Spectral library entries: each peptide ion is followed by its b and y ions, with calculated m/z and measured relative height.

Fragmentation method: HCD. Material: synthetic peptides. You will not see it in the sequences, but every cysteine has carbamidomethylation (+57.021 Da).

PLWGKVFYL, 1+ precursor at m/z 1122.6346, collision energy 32
211.144 488 = b2
397.223 415 = b3
454.245 529 = b4
582.340 1000 = b5
681.408 859 = b6
726.419 140 = y6
828.477 583 = b7
991.540 249 = b8

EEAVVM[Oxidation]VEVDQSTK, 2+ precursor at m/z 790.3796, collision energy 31
147.113 587 = y1
248.160 823 = y2
259.092 549 = b2
330.130 1000 = b3
335.193 191 = y3
429.198 422 = b4
463.251 181 = y4
526.750 121 = y9++
528.266 142 = b5
578.278 430 = y5
677.346 233 = y6
806.389 709 = y7
905.457 659 = y8
1052.493 919 = y9
1151.561 855 = y10
1250.630 274 = y11
1321.667 185 = y12

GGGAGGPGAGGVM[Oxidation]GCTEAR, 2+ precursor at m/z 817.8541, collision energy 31
175.119 135 = y1
243.109 65 = b4
246.156 137 = y2
357.152 121 = b6
582.263 151 = b9
636.277 181 = y5
639.782 1000 = y13++
668.293 331 = y14++
693.298 196 = y6
696.803 219 = y15++
732.322 76 = y16++
760.833 76 = y17++
840.334 188 = y7
996.424 215 = y9
1053.445 732 = y10
1124.482 178 = y11
1181.504 138 = y12
1278.557 309 = y13
1392.599 94 = y15

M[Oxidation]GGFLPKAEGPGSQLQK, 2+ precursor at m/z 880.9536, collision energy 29
147.113 135 = y1
205.064 85 = b2
262.086 87 = b3
275.171 88 = y2
388.255 87 = y3
409.154 357 = b4
522.238 233 = b5
620.338 245 = y12++
676.880 69 = y13++
687.330 54 = b14++
747.386 47 = b7
757.420 81 = y7
814.442 276 = y8
818.423 62 = b8
943.484 104 = y9
947.466 123 = b9
1014.521 207 = y10
1142.616 67 = y11
1239.669 1000 = y12
1352.753 96 = y13
1373.652 48 = b14
1486.736 70 = b15

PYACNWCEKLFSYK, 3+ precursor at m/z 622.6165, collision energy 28
147.113 152 = y1
261.123 282 = b2
310.176 91 = y2
332.160 85 = b3
393.231 22 = y6++
397.208 120 = y3
457.753 10 = y7++
492.191 27 = b4
537.768 36 = y8++
544.277 111 = y4
605.244 9 = b9++
606.234 63 = b5
630.808 54 = y9++
657.361 114 = y5
661.786 29 = b10++
687.829 98 = y10++
735.321 12 = b11++
767.844 231 = y11++
778.837 15 = b12++
785.456 62 = y6
792.313 34 = b6
803.363 1000 = y12++
860.368 4 = b13++
884.895 580 = y13++
914.498 83 = y7
952.344 12 = b7
1074.529 90 = y8
1081.387 30 = b8
1260.608 32 = y9
1322.566 4 = b10
1374.651 26 = y10

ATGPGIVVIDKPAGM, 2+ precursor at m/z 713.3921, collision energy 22
150.058 15 = y1
173.092 23 = b2
207.080 36 = y2
327.166 16 = b4
375.170 184 = y4
384.188 50 = b5
497.272 582 = b6
503.265 134 = y5
596.340 355 = b7
598.839 640 = y12++
610.356 35 = b13++
618.292 327 = y6
627.350 813 = y13++
638.867 23 = b14++
677.874 68 = y14++
695.409 263 = b8
731.376 506 = y7
808.493 118 = b9
830.444 821 = y8
923.520 49 = b10
929.512 1000 = y9
1042.597 68 = y10
1051.615 55 = b11
1099.618 51 = y11
1196.671 38 = y12
1253.692 32 = y13

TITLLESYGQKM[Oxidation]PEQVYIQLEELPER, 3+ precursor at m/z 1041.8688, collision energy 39
175.119 629 = y1
215.139 1000 = b2
316.187 467 = b3
401.214 623 = y3
429.271 179 = b4
514.298 588 = y4
643.341 370 = y5
772.384 310 = y6
885.468 371 = y7
1013.526 434 = y8
1126.610 313 = y9
1289.674 474 = y10
1388.742 201 = y11
1742.896 251 = y14

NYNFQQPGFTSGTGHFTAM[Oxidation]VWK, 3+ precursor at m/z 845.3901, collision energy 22
147.113 9 = y1
278.114 229 = b2
333.192 7 = y2
392.156 100 = b3
539.225 114 = b4
667.283 84 = b5
669.319 11 = y12++
719.843 33 = y13++
795.342 145 = b6
821.888 34 = y15++
870.414 1000 = y16++
934.443 226 = y17++
998.473 274 = y18++
1072.007 261 = y19++
1129.028 306 = y20++

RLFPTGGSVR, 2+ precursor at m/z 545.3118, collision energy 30
175.119 1000 = y1
270.192 98 = b2
274.187 65 = y2
337.185 123 = y7++
365.206 20 = b7++
408.722 36 = b8++
410.719 89 = y8++
417.261 304 = b3
475.262 97 = y5
576.310 70 = y6
615.361 114 = b5
672.383 76 = b6
673.363 692 = y7
729.404 192 = b7
816.436 442 = b8
820.431 493 = y8
915.505 433 = b9
933.515 775 = y9

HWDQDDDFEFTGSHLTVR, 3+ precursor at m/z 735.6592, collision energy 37
175.119 783 = y1
274.187 168 = y2
313.193 376 = y5++
324.146 556 = b2
375.235 390 = y3
385.219 81 = y7++
435.743 238 = y8++
439.172 193 = b3
488.319 403 = y4
509.277 90 = y9++
567.231 162 = b4
625.378 220 = y5
682.258 131 = b5
712.410 219 = y6
769.432 1000 = y7
797.285 189 = b6
870.479 785 = y8
883.903 325 = y15++
912.312 801 = b7
1017.548 761 = y9
1059.380 252 = b8
1146.590 284 = y10
1188.423 235 = b9